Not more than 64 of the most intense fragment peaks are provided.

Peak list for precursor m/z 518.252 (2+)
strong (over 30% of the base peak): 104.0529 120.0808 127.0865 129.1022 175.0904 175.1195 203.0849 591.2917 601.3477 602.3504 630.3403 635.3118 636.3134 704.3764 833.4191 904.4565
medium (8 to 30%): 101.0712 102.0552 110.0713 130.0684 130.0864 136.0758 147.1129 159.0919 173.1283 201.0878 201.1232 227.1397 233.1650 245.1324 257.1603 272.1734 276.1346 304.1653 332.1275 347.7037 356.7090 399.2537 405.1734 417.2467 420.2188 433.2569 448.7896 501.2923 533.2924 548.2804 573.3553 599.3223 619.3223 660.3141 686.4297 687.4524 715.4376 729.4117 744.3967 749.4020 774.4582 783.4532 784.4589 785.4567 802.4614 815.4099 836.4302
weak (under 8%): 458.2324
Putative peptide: MAELC[Propionamide]IER (0.90)
Calculated mass: 1034.4889 Da; Share of listed intensity explained: 44%; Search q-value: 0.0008; Protein's organism: Akkermansia muciniphila; Observed mass: 1034.489 Da
Explained peaks:
833.4191	y6
904.4565	y7
175.0904	a2
704.3764	y5
591.2917	y4
104.0529	immonium M
175.1195	y1
203.0849	b2
332.1275	b3
417.2467	y3
102.0552	immonium E
815.4099	y6-H2O
201.0878	AE internal
304.1653	y2

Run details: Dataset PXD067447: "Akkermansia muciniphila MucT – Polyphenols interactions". Organism: Akkermansia muciniphila ATCC BAA-835. The sample: strain: MucT (ATCC BAA-835); material: cells; medium: basal medium; treatment: vehicle control; time: 21 h. Protease for the digest: trypsin. Precursors were fragmented using HCD; instrument: Orbitrap Exploris 480.